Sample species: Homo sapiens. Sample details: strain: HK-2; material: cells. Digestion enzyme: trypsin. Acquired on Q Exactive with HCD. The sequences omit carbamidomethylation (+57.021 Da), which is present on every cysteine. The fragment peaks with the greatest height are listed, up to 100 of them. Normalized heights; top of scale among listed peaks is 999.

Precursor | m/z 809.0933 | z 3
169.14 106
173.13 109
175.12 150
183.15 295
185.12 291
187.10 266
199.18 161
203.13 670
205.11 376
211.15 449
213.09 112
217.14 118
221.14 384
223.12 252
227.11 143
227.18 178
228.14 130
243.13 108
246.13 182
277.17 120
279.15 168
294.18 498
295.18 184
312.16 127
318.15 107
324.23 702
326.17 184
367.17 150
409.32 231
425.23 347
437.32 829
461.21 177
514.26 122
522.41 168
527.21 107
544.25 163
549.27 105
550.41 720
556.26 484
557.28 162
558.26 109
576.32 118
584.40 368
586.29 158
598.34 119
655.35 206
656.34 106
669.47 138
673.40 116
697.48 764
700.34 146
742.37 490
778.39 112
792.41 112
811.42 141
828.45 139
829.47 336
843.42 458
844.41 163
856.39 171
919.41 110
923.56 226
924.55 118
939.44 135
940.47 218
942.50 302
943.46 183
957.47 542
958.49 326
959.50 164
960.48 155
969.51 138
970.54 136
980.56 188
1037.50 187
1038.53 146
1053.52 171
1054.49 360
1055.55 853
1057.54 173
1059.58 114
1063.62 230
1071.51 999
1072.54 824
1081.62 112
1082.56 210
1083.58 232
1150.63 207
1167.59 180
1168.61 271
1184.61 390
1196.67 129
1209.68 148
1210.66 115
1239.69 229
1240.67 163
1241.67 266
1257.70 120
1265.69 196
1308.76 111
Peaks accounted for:
ion	m/z
y2 +FK	294.18
y3 +M	425.23
y4 +M	556.26
y5 +V	655.35
y6 +S	742.37
y7 +T	843.42
y8 +N	957.47
y9 +N	1071.51
y10 +I	1184.61
b2 +LP	211.15
b3 +I	324.23
b4 +L	437.32
b5 +I	550.41
b6 +F	697.48
b8 +PE	923.56
b10 +GT	1081.62
b11 +C	1241.67
y8-H2O	939.44
y9-H2O	1053.52
y9-NH3	1054.49
y10-NH3	1167.59
y15-NH3²⁺	856.39
b10-H2O	1063.62
a2	183.15
a4	409.32
a6	669.47
int(SVM)	318.15
Candidates, best first:
1. LPILIFPEGTCINNTSVMMFK | confident
Modified residues: only the fixed ones | Molecular formula: C110H177N25O30S3 | Share of listed intensity explained: 42% | Bonds covered: 16 of 20 | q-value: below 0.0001 | Stretches of unproven order: L1-P2, P7-E8, G9-T10, F20-K21